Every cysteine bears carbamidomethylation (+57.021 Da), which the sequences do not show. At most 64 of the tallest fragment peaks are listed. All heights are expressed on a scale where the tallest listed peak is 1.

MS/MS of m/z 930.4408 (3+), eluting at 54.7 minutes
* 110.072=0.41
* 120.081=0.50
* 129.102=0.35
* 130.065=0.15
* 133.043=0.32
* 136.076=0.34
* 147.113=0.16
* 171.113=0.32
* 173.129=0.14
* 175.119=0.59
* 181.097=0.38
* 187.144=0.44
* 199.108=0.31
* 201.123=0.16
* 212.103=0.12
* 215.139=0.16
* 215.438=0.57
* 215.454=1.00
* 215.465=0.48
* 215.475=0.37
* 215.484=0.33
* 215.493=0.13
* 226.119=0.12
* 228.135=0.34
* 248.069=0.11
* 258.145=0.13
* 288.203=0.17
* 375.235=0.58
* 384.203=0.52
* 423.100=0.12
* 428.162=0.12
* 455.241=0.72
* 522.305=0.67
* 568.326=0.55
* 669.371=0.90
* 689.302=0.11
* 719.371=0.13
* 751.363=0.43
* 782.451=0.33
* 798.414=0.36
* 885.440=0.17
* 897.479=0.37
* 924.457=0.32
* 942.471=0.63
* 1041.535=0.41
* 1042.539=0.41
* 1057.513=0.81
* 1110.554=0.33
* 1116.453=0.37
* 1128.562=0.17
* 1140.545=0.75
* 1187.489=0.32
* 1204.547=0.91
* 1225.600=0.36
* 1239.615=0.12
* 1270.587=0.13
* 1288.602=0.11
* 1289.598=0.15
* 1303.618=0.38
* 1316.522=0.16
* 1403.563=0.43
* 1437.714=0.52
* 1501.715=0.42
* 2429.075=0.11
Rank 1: VFHAITESGVSCPTVM[+15.9949]CDIFFSLR - 99%
Mods: oxidation on M16
Bonds covered: 19 of 23
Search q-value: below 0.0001
Organism: Homo sapiens
Neutral mass: 2788.301 Da
Order not fixed by the main ion series: V1-H3, P13-T14, I19-F20
What each peak is: 110.072: imm H, 120.081: imm F, 133.043: imm C(cam), 171.113: int PT-CO, 173.129: int TV-CO, 175.119: y_1, 181.097: int PT-H2O, 187.144: int IT-CO, 199.108: int PT, 201.123: int TV, 215.139: int IT, 248.069: int SC, 288.203: y_2, 375.235: y_3, 384.203: b_3, 423.100: int M[+15.9949]CD, 455.241: b_4, 522.305: y_4, 568.326: b_5, 669.371: b_6, 751.363: y_12²⁺, 782.451: y_6, 798.414: b_7, 885.440: b_8, 897.479: y_7, 924.457: b_9-H2O, 942.471: b_9, 1041.535: b_10, 1042.539: b_10 iso1, 1057.513: y_8, 1110.554: b_11-H2O, 1128.562: b_11, 1140.545: y_9-CH4SO, 1204.547: y_9, 1239.615: y_10-CH4SO, 1270.587: b_12-H2O, 1288.602: b_12, 1289.598: b_12 iso1, 1303.618: y_10, 1437.714: y_12-CH4SO, 1501.715: y_12

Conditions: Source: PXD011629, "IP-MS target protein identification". Monoclonal antibodies were used to immunoprecipitate their target proteins from cell culture extracts, maize or zebrafish tissue lysates. The specific bands, identified by comparison with a negative antibody control on SDS-PAGE and Western blot, were excised and analysed by LC-MS/MS to identify the antigen. Experimental condition: material: SDS-PAGE gel band of immunoprecipitate; treatment: immunoprecipitation with monoclonal antibody; extract: antibody pull-down, in-gel digest. Proteolysis was carried out with trypsin. The technique used to fragment the peptides was HCD.